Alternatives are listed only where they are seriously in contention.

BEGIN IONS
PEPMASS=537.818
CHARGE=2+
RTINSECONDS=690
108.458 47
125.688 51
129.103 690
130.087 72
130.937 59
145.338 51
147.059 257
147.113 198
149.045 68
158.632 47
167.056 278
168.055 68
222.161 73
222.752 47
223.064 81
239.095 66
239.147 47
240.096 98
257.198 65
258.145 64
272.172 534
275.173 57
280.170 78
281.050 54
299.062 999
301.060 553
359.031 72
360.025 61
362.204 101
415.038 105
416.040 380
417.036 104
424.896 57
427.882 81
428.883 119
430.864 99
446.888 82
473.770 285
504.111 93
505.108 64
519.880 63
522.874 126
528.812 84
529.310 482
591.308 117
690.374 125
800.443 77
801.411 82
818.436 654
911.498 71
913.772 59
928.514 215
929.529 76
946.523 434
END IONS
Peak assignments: y1 147.113 | y2 275.173 | y3 362.204 | y5 591.308 | y6 690.374 | y7 818.436 | y8 946.523 | y8++ 473.770 | b2 257.198 | b8 928.514 | y1-H2O 129.103 | y1-NH3 130.087 | y2-NH3 258.145 | y7-NH3 801.411 | b8-NH3 911.498 | precursor-H2O++ 528.812 | precursor-NH3++ 529.310
Potential peptides:
1. KKQVQTSQK: 99%
PTMs: none
Formula: C45H83N15O15
Explained intensity: 42%
Cleavages seen: 7 of 8
Protein's organism: Homo sapiens
Measured neutral mass: 1073.621 Da
Order not shown by the fragments: Q5-T6

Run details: The material is from Homo sapiens. Experimental condition: strain: HCC1937; material: cells; extract: HLA class I bound peptides (immunoprecipitation); method: Q Exactive. The peptide ions were fragmented by HCD.